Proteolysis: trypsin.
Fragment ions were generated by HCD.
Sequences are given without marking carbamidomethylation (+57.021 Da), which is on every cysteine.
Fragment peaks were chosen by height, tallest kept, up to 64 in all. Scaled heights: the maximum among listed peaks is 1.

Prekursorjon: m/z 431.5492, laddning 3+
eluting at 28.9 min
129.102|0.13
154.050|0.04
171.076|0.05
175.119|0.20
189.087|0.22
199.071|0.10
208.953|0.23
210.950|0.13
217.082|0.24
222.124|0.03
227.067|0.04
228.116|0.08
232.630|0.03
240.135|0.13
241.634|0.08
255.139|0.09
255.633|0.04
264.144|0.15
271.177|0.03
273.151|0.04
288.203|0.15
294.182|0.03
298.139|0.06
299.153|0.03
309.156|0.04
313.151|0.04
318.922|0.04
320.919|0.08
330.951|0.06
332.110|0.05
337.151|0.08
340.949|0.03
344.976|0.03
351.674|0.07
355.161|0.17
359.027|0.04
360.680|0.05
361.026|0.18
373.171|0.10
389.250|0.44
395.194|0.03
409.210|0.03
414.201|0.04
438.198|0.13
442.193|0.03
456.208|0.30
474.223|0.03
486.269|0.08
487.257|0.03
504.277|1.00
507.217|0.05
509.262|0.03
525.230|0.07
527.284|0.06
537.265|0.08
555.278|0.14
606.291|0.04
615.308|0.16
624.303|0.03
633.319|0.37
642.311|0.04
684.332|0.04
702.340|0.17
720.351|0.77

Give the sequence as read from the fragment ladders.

Precursor neutral mass is 1291.626 Da (m/z 431.5492, charge state 3+).

y series | from C-terminus | start H2O + H+ (19.018):
y1 175.119: +156.101 = R
y2 288.203: +113.084 = L/I
y3 389.250: +101.047 = T
y4 504.277: +115.027 = D
y5 633.319: +129.042 = E
y6 720.351: +87.032 = S
Final y -> MH+: 572.28 = an open gap

b ions read from the N-terminal end; the starting point is a proton (1.007):
b 373.171: +372.164 = perhaps W + W
b 474.223: +101.052 = T

The complement of y 720.351 lies 99.07 from b 474.223: V

What the steps support is (372.164 Da)TVSEDTLR; they leave the rest open. Any L could be I.

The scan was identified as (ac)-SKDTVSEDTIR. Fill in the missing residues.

372.164 Da is (ac)-SKD, whose residues add up to 372.164.
Peptide mass: 1291.626 Da (calculated).

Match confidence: 0.99
Explained peaks: 175.119 y_1, 288.203 y_2, 389.250 y_3, 504.277 y_4, 633.319 y_5, 720.351 y_6, 360.680 y_6++, 373.171 b_3, 474.223 b_4, 271.177 y_2-NH3, 486.269 y_4-H2O, 615.308 y_5-H2O, 702.340 y_6-H2O, 351.674 y_6-H2O++, 240.135 b_2-H2O, 355.161 b_3-H2O, 456.208 b_4-H2O, 555.278 b_5-H2O, 642.311 b_6-H2O, 189.087 internal DT-CO, 199.071 internal DT-H2O, 217.082 internal DT, 332.110 internal SED